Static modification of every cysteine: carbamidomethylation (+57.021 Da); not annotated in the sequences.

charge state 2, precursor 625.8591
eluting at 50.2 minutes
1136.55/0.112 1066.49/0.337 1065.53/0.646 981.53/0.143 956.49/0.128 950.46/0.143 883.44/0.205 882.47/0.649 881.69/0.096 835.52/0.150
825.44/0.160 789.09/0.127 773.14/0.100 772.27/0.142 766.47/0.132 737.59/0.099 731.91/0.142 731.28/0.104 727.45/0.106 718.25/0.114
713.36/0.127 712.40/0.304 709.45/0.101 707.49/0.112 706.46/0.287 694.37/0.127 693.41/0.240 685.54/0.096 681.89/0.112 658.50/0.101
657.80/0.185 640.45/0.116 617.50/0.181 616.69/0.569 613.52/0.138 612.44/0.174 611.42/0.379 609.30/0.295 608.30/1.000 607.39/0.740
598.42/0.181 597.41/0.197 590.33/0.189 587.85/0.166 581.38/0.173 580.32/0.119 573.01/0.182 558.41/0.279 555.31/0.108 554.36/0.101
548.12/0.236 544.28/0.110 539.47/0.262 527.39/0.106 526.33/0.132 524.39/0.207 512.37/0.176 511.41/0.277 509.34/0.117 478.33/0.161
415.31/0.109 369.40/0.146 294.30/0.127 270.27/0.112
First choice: GVLVGLTSFTTR (0.99)
Modifications: none
Molecular formula: C56H95N15O17
Matched intensity: 32%
Protein's organism: Chlamydomonas reinhardtii
Order taken from the database: F9-R12
Labelled peaks: b3 (270.27) | b4 (369.40) | y4 (524.39) | b6 (539.47) | y10^2+ (548.12) | y11^2+ (597.41) | y5 (611.42) | y5 iso1 (612.44) | parent-H2O^2+ (616.69) | b7 (640.45) | b8-H2O (709.45) | y6 (712.40) | y6 iso1 (713.36) | b8 (727.45) | y7 (825.44) | y8 (882.47) | y8 iso1 (883.44) | y9 (981.53)

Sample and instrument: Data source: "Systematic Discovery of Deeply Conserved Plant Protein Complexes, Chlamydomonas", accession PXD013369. Taxon: Chlamydomonas reinhardtii. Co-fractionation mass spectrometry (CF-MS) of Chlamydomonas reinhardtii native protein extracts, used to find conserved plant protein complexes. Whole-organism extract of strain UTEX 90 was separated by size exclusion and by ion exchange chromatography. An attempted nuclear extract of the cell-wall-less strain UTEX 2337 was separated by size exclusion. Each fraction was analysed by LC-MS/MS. Sample conditions: run type: fraction series; material: whole cells; fraction: 50. Enzymatic digestion was performed using trypsin. MS2 fragmentation method: CID. Fragment tolerance: 0.5 m/z.